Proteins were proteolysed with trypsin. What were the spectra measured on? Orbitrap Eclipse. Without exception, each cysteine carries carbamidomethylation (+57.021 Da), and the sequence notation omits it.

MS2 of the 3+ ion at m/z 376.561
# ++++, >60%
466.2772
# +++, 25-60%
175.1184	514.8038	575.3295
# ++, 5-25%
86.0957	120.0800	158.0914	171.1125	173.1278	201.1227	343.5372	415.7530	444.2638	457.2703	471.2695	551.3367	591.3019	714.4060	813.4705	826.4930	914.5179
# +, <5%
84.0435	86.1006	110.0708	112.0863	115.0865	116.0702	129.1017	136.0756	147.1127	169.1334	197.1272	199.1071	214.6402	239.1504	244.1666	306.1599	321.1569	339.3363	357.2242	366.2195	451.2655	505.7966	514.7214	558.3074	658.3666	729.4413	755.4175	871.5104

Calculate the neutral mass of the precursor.
A neutral mass of 1126.661 Da follows from (m/z − 1.00728) × 3.

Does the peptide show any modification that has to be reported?
No.

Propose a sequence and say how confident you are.
VPTVRPGFVR (99%)

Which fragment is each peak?
y1 +R at 175.1184; y5 at 575.3295; y6 2+ +R at 366.2195; y7 2+ +V at 415.7530; y8 2+ +T at 466.2772; y9 2+ +P at 514.8038; y9 3+ at 343.5372; b2 +VP at 197.1272; y1-NH3 at 158.0914; y5-NH3 at 558.3074; y6-NH3 at 714.4060; y7-NH3 at 813.4705; y8-NH3 at 914.5179; y8-H2O 2+ at 457.2703; y9-H2O 2+ at 505.7966; a2 at 169.1334; internal PT-CO at 171.1125; internal TV-CO at 173.1278; internal PT at 199.1071; internal TV at 201.1227; internal TVR at 357.2242; Imm-R-NH3 at 112.0863; Imm-F at 120.0800